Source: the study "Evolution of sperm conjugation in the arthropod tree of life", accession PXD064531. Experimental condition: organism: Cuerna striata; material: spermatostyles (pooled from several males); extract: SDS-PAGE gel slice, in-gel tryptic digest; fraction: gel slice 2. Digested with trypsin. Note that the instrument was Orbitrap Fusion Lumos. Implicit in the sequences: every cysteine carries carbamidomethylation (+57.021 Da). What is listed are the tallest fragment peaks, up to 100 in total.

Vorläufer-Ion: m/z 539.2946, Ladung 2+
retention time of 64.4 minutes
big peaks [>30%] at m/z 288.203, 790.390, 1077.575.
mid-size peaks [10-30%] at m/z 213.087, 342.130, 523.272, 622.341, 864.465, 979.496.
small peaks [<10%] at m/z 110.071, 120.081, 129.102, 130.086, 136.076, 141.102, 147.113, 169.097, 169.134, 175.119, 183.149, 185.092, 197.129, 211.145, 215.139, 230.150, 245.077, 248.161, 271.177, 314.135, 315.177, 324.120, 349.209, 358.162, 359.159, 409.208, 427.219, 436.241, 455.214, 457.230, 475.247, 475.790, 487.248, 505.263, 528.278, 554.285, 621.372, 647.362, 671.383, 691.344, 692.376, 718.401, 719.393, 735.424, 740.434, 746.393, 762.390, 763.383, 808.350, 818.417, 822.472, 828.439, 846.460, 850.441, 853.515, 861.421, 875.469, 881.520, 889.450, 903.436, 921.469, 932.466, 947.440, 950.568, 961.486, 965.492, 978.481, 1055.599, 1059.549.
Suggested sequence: no reliable match
Neutral mass: 1076.575 Da